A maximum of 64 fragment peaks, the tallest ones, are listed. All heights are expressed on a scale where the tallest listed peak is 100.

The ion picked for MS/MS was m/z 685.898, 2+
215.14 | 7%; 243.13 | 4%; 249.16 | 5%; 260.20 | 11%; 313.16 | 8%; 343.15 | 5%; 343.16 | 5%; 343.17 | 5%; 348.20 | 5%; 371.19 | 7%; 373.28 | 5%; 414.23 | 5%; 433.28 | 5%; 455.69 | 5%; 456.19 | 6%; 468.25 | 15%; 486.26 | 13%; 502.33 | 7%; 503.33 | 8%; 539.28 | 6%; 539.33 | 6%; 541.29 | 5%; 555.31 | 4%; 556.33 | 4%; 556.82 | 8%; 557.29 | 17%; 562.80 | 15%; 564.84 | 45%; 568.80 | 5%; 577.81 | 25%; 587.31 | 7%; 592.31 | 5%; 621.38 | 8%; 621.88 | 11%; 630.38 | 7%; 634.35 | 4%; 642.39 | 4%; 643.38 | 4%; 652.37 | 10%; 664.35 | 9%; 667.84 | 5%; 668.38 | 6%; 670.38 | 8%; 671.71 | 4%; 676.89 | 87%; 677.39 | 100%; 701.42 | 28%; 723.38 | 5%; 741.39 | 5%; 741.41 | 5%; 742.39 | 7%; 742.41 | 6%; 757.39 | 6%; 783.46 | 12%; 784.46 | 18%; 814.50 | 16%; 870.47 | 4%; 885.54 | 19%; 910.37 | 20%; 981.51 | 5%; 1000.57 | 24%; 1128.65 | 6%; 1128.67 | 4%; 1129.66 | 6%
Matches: {"EIKDAIAQEILK": "99%"}
Chemical formula: C61H107N15O20
Calculated mass: 1369.7817 Da
Share of listed intensity explained: 64%
Backbone bonds with an ion: 10 of 11
Precursor neutral mass: 1369.781 Da
Annotated peaks: 260.20 -> y2+, 373.28 -> y3+, 502.33 -> y4+, 630.38 -> y5+, 701.42 -> y6+, 814.50 -> y7+, 885.54 -> y8+, 1000.57 -> y9+, 1128.67 -> y10+, 564.84 -> y10++, 621.38 -> y11++, 243.13 -> b2+, 486.26 -> b4+, 557.29 -> b5+, 670.38 -> b6+, 741.41 -> b7+, 556.33 -> y10-NH3++, 468.25 -> b4-H2O+, 539.28 -> b5-H2O+, 652.37 -> b6-H2O+, 215.14 -> a2+, 676.89 -> p-H2O++, 677.39 -> p-NH3++, 371.19 -> int QEI, 621.88 -> y11++ isotope, 1129.66 -> y10+ isotope

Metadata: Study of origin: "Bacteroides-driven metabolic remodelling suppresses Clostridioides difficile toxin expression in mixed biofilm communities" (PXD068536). The origin of the sample is Phocaeicola dorei CL02T00C15. The study asks how Bacteroides species change Clostridioides difficile toxin expression in mixed biofilms. Proteomics compares Phocaeicola (Bacteroides) dorei biofilms grown alone with biofilms co-cultured with C. difficile, three biological replicates each. Experimental condition: strain: CL02T00C15; medium: SAB+ broth. For digestion, trypsin was used. The instrument was timsTOF Pro.